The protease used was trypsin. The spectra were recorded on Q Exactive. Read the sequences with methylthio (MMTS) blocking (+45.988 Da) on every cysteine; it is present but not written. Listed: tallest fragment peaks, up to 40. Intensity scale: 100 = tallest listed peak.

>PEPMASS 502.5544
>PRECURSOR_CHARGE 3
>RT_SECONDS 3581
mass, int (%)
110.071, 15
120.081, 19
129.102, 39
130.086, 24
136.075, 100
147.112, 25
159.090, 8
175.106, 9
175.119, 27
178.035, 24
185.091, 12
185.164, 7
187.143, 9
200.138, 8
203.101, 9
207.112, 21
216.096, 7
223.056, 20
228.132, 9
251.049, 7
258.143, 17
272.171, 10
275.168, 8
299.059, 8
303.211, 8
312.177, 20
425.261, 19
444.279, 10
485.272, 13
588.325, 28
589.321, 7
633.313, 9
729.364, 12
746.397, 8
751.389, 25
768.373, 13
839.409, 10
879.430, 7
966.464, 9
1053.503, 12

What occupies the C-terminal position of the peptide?
Arginine (R).

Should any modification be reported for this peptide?
No modifications to list.

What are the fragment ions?
* 110.071 = Imm-H
* 136.075 = Imm-Y
* 175.106 = int. TT-CO
* 175.119 = y1
* 185.091 = int. TT-H2O
* 203.101 = int. TT
* 216.096 = int. SQ
* 223.056 = a2
* 251.049 = b2
* 312.177 = y2
* 425.261 = y3
* 588.325 = y4
* 751.389 = y5
* 879.430 = y6
* 966.464 = y7
* 1053.503 = y8

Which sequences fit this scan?
- CTTTSSQYYIHR 99%

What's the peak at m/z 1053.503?
Assignment for m/z 1053.503: y8, i.e. the last 8 residues (SSQYYIHR), charge 1+.

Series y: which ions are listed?
y1, y2, y3, y4, y5, y6, y7 and y8.